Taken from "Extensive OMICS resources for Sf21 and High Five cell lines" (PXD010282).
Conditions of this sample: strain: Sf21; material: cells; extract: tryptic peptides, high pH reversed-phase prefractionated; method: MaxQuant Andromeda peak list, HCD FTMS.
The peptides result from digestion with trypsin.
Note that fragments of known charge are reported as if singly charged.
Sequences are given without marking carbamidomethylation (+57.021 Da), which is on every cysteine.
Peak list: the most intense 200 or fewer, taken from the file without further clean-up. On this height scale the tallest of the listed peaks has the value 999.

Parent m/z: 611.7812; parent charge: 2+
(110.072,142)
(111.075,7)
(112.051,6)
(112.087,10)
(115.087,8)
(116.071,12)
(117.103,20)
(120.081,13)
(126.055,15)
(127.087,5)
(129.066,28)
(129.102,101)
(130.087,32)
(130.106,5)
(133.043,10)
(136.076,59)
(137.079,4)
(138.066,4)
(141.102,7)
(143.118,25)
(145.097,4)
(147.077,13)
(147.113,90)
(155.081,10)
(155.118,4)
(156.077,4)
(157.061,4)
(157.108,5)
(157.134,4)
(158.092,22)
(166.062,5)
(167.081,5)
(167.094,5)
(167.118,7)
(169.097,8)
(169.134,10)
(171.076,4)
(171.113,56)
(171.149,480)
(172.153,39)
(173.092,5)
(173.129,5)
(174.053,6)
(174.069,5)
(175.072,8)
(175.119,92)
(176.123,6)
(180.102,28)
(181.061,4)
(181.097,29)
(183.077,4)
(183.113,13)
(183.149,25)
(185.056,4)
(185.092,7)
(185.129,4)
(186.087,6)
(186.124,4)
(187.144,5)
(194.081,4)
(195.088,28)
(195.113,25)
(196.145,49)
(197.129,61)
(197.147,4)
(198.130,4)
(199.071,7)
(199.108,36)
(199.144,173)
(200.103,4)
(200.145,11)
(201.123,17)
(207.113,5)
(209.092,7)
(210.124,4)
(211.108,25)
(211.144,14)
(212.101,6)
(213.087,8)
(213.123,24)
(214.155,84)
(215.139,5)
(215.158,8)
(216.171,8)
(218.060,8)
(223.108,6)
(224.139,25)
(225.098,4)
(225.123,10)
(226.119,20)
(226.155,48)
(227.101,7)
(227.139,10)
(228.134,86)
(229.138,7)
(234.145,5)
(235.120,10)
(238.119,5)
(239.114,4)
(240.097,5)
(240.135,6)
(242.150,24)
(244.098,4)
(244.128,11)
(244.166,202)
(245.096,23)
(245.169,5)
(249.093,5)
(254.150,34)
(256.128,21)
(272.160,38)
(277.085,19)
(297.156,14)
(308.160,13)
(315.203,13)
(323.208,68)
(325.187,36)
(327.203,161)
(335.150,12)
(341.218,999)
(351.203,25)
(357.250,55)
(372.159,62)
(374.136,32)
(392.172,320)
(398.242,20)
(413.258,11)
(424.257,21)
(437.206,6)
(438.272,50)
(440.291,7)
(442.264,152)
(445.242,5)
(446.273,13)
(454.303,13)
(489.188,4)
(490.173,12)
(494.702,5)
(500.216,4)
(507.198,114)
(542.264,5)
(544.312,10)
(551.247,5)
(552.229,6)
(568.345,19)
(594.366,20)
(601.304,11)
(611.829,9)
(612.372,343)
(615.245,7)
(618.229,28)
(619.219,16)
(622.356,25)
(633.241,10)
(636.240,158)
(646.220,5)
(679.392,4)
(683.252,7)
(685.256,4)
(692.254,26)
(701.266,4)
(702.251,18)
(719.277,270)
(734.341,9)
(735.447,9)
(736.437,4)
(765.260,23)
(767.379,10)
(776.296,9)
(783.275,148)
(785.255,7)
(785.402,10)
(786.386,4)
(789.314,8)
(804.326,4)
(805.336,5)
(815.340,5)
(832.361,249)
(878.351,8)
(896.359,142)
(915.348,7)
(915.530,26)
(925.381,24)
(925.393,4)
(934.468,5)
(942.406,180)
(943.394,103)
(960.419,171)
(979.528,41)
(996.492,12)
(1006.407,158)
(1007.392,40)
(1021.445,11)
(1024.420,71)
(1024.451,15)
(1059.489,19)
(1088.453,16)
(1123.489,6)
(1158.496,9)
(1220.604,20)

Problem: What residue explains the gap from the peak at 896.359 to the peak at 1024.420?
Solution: gap=128.061; residue=glutamine (Q); residue mass=128.059

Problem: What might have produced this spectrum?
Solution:
#1 VVQIM(ox)EDGCR: confident, 99%

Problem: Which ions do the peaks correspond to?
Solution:
175.119: y1
335.150: y2
392.172: y3
507.198: y4
636.240: y5
783.275: y6
896.359: y7
1024.420: y8
1123.489: y9
199.144: b2
327.203: b3
440.291: b4
157.108: y1-H2O
158.092: y1-NH3
489.188: y4-H2O
490.173: y4-NH3
618.229: y5-H2O
619.219: y5-NH3
719.277: y6-CH4SO
765.260: y6-H2O
832.361: y7-CH4SO
878.351: y7-H2O
960.419: y8-CH4SO
1006.407: y8-H2O
1007.392: y8-NH3
1059.489: y9-CH4SO
171.149: a2
341.218: VQI internal
112.087: immonium R-NH3
133.043: immonium C(cam)
172.153: a2 isotope
176.123: y1 isotope
200.145: b2 isotope

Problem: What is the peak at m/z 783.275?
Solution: m/z 783.275 is y6: the last 6 residues (MEDGCR), charge 1+.

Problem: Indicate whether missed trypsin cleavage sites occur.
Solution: Missed cleavages: none.

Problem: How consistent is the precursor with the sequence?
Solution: The calculated m/z comes out at 611.7814, for an error of -0.3 ppm.